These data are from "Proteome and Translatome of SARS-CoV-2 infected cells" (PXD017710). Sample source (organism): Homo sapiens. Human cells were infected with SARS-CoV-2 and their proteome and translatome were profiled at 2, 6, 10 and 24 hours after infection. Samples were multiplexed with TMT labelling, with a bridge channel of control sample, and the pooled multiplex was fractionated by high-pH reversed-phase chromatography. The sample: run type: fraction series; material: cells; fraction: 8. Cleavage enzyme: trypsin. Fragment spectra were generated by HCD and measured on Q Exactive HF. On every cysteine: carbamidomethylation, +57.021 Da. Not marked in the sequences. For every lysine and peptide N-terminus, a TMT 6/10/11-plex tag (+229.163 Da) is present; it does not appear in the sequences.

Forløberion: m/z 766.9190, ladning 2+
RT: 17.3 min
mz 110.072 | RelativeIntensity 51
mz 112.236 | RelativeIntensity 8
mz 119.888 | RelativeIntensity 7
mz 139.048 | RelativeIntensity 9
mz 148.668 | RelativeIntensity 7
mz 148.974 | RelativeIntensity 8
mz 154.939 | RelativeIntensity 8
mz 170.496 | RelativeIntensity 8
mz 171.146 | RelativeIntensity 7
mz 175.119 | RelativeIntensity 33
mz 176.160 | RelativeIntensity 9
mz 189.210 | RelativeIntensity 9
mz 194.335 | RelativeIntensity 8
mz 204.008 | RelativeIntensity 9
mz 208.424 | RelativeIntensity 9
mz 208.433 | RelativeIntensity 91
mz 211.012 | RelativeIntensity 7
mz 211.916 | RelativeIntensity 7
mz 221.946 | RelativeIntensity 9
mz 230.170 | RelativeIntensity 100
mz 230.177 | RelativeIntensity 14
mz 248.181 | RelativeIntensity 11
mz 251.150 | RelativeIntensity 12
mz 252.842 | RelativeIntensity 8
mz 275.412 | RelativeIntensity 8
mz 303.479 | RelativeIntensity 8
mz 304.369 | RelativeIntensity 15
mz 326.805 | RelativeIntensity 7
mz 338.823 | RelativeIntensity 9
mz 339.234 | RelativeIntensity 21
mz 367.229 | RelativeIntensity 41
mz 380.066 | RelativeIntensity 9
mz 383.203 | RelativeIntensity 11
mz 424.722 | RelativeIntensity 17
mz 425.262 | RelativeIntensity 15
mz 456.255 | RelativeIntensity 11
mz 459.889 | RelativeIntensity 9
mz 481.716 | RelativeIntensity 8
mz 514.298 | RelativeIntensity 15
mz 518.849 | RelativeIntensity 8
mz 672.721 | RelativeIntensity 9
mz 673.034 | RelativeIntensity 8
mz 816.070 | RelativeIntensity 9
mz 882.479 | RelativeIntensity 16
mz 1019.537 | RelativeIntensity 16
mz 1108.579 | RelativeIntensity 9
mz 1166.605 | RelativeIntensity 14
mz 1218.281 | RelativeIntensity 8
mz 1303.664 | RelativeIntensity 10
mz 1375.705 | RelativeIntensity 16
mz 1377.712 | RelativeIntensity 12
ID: HFHNTLEHLR - 98%
Formula: C66[13C]4H106N21[15N]O17
Calculated mass: 1531.8211 Da
Mass error: +1.5 ppm
Backbone bonds with an ion: 5 of 9
Protein: Vacuolar protein sorting-associated protein 35 (VPS35, Q96QK1)
Residues: 769-778
Protein's organism: Homo sapiens
Precursor neutral mass: 1531.823 Da
Assigned peaks: immonium H at 110.072, y1 at 175.119, intact tag at 230.170, a1 at 339.234, b1 at 367.229, b5-H2O^2+ at 424.722, y3 at 425.262, b2 at 514.298, y7 at 882.479, y8 at 1019.537, b7 at 1108.579, y9 at 1166.605